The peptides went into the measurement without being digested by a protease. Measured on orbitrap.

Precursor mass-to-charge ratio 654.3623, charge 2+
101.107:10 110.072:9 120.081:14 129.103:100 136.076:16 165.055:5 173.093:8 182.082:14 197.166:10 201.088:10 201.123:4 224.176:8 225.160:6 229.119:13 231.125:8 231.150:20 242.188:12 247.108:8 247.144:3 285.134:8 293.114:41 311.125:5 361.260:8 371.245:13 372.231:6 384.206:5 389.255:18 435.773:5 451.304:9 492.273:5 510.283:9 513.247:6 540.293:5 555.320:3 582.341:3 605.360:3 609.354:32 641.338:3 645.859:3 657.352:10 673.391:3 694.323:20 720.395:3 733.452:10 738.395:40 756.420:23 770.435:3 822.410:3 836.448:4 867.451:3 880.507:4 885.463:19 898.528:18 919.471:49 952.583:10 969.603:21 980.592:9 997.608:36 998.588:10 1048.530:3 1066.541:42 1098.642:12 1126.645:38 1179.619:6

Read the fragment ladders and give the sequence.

The precursor has m/z 654.3623 and charge 2+, which gives a neutral mass of 1306.710 Da.

The y ladder begins at 19.018 (water plus a proton) and is read from the C-terminus:
y1 182.082: +163.064 = Y
y2 311.125: +129.043 = E
y 694.323: +383.198 = an unresolved gap
y 822.410: +128.087 = K
y 919.471: +97.061 = P
y 1066.541: +147.070 = F
y 1179.619: +113.078 = L/I
From the final y ion to the full peptide (MH+): 128.10 = K

b ladder, read from the N-terminal end, beginning with a proton (1.007):
b2 242.188: +241.181 = possibly K + L/I
b3 389.255: +147.067 = F
b 898.528: +509.273 = an unresolved gap
b 997.608: +99.080 = V
b 1126.645: +129.037 = E
From: last b ion; to: whole peptide (MH+ - H2O); difference: 163.06 = Y

Given the precursor mass, the b ion at 898.528 and the y ion at 694.323 break bonds that are 284.13 apart: possibly F + H

Partial sequence: KLFPK{284.13}VEY. Leu and Ile weigh the same, so both are written L.

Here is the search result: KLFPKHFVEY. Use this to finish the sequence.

The gap of 284.13 is HF, calculated 284.127.
The whole peptide comes to 1306.707 Da, against 1306.710 measured.

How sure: almost certain
Peak labels:
ion	m/z
a1	101.107
imm(H)	110.072
imm(F)	120.081
imm(Y)	136.076
y1	182.082
internal-VE-CO	201.123
b2-H2O	224.176
b2-NH3	225.160
internal-VE	229.119
b2	242.188
internal-FV	247.144
internal-HF	285.134
y2-H2O	293.114
y2	311.125
a3	361.260
b3-H2O	371.245
b3-NH3	372.231
internal-HFV	384.206
b3	389.255
internal-FPKH	510.283
internal-HFVE	513.247
b9-NH3(2+)	555.320
internal-PKHFV	609.354
y5	694.323
b6-H2O	733.452
internal-PKHFVE	738.395
y6	822.410
b7	898.528
y7	919.471
a8	969.603
b8	997.608
y8-H2O	1048.530
y8	1066.541
b9	1126.645
y9	1179.619